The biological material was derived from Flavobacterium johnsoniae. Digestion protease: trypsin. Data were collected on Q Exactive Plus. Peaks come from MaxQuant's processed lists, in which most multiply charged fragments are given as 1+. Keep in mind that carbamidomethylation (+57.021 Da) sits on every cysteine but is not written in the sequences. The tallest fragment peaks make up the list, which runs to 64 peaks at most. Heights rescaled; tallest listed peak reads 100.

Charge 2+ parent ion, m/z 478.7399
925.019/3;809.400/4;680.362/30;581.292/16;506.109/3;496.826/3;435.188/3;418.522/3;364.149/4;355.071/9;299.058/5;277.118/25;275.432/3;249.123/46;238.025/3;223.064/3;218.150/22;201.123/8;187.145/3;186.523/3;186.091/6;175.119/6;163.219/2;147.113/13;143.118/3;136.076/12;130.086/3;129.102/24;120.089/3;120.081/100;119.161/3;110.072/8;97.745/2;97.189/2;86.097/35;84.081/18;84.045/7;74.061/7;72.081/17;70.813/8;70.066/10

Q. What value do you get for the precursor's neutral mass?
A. 955.465 Da, obtained as 2 × (m/z − 1.00728).

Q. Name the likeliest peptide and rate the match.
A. FEVTFDAK
Certainty: 99%

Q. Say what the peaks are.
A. {"y1": 147.113, "y2": 218.150, "y5": 581.292, "y6": 680.362, "y7": 809.400, "b2": 277.118, "y1-H2O": 129.102, "y1-NH3": 130.086, "y2-NH3": 201.123, "a2": 249.123, "internal TFD": 364.149, "internal TFDA": 435.188, "imm. V": 72.081, "imm. T": 74.061, "imm. E-H2O": 84.045, "imm. K-NH3": 84.081, "imm. F": 120.081}

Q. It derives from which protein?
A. Alpha-2-macroglobulin family protein (SAMN05444388_103406, A0A1M5LCA2), residues 699 to 706.

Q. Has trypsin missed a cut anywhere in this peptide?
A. No, none.

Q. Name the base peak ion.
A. m/z 120.081 represents imm. F, namely the immonium ion of phenylalanine.

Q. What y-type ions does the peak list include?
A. y1, y2, y5, y6 and y7.